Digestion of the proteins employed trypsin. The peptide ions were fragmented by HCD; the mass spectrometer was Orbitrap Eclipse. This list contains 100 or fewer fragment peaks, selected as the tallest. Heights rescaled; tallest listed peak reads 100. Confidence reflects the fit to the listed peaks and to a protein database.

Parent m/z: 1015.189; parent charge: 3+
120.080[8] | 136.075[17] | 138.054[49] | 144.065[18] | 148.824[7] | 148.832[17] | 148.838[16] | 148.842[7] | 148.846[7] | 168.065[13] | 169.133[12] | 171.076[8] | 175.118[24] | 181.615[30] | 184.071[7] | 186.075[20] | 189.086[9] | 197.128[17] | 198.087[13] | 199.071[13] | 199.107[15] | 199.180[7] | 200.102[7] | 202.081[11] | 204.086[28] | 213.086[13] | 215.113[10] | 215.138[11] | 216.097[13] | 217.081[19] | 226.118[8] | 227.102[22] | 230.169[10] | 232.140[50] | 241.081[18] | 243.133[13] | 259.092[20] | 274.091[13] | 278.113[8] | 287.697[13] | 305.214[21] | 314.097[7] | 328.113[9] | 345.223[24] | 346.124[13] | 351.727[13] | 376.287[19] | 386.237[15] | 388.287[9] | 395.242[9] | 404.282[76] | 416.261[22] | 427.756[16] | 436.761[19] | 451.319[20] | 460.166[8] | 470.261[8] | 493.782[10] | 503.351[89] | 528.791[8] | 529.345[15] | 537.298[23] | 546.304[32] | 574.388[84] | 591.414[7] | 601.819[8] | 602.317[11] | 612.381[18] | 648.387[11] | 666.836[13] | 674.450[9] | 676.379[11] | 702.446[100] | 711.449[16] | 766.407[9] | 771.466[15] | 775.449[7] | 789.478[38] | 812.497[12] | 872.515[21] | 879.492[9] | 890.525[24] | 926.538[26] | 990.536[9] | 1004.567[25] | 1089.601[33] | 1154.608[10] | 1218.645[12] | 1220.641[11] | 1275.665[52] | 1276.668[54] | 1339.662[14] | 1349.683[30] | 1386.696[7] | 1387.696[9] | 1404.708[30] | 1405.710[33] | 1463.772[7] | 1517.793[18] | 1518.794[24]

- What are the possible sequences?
  [TMTpro]-VVAQSTNSEEIIEGEYNTVM[Oxidation]LAIGR
Confidence: 99%

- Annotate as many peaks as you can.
  136.075: Imm-Y, 175.118: y1, 215.113: y2-NH3, 232.140: y2, 305.214: whole tag, 328.113: internal SEE-H2O, 345.223: y3, 346.124: internal SEE, 376.287: a1, 404.282: b1, 416.261: y4, 460.166: internal NSEE, 503.351: b2, 529.345: y5, 574.388: b3, 612.381: y6-CH4SO, 674.450: a4, 676.379: y6, 702.446: b4, 711.449: y7-CH4SO, 771.466: b5-H2O, 775.449: y7, 789.478: b5, 812.497: y8-CH4SO, 872.515: b6-H2O, 890.525: b6, 926.538: y9-CH4SO, 990.536: y9, 1004.567: b7, 1089.601: y10-CH4SO, 1218.645: y11-CH4SO, 1220.641: b9, 1275.665: y12-CH4SO, 1276.668: y12-CH4SO iso1, 1339.662: y12, 1349.683: b10, 1404.708: y13-CH4SO, 1405.710: y13-CH4SO iso1, 1517.793: y14-CH4SO, 1518.794: y14-CH4SO iso1

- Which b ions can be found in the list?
  b1, b2, b3, b4, b5, b6, b7, b9 and b10.

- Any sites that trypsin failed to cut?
  No missed cleavages.

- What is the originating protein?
  Thioredoxin reductase 1, cytoplasmic (TXNRD1, Q16881), residues 419 to 443.

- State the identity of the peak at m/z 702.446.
  Ion b4 is the peak at m/z 702.446: the first 4 residues (VVAQ), charge 1+.